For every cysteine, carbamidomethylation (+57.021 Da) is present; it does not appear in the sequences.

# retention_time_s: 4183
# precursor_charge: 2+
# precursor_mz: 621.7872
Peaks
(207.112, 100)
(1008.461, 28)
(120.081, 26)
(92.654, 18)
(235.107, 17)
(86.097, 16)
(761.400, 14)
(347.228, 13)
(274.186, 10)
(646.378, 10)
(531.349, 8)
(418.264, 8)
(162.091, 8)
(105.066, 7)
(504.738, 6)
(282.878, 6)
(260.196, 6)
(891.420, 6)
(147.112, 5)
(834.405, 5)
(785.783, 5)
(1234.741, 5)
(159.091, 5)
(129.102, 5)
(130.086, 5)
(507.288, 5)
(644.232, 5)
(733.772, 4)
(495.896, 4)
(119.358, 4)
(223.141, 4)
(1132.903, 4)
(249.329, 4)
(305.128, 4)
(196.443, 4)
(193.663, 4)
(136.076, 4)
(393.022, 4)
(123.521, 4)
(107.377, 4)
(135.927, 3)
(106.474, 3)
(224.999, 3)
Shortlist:
* SFSCDDLASLK: 0.99
Chemical formula: C52H83N13O20S
Theoretical neutral mass: 1241.5598 Da
Intensity explained: 64%
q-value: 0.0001
Protein: Proteasome activator complex subunit 1 (PSME1, A0A671VJV3)
Neutral mass: 1241.560 Da
Order not fixed by the main ion series: S1-F2, S3-C4
Peak labels:
86.097,imm. L/I
120.081,imm. F
129.102,y1-H2O
130.086,y1-NH3
147.112,y1
207.112,a2
235.107,b2
260.196,y2
347.228,y3
418.264,y4
504.738,y9 2+
531.349,y5
646.378,y6
761.400,y7
1008.461,y9

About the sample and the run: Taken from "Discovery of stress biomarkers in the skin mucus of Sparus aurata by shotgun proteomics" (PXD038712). The analysed material came from Sparus aurata. Recorded for this sample: material: skin mucus; treatment: hypoxia. For digestion, trypsin was used. The mass spectrometer was Q Exactive.